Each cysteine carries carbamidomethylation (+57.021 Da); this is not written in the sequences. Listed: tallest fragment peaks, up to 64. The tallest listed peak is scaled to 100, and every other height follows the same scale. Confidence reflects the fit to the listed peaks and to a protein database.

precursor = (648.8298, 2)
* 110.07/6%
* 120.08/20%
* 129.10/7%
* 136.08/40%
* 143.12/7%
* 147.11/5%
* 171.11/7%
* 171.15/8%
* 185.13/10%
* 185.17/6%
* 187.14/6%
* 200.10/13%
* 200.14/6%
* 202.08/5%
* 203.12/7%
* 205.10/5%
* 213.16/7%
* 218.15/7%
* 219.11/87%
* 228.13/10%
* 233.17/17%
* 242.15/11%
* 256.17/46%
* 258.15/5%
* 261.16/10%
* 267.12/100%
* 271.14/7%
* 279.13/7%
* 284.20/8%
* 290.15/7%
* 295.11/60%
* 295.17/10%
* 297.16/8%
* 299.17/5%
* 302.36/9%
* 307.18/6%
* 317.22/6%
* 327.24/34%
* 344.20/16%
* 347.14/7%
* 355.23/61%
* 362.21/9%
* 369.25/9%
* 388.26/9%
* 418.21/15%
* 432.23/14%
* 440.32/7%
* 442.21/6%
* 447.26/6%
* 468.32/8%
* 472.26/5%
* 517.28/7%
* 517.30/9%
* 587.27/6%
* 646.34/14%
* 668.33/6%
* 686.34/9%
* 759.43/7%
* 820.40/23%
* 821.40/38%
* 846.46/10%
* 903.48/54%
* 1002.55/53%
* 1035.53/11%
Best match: YMVGSIEEAVAK 0.99
Formula: C57H93N13O19S
Precursor mass error: +1.5 ppm
Backbone bonds with an ion: 10 of 11
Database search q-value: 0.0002
Protein's organism: Legionella pneumophila
Residues whose order the peaks leave open: Y1-M2
Labelled peaks: {"147.11": "y1", "218.15": "y2", "317.22": "y3", "388.26": "y4", "517.30": "y5", "646.34": "y6", "759.43": "y7", "846.46": "y8", "903.48": "y9", "1002.55": "y10", "295.11": "b2", "129.10": "y1-H2O", "200.14": "y2-H2O", "267.12": "a2", "242.15": "int(AVA)", "258.15": "int(GSI)", "136.08": "imm. Y"}

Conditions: The sample derives from Legionella pneumophila. The protease used was trypsin. Instrument = Q Exactive; fragmentation = HCD.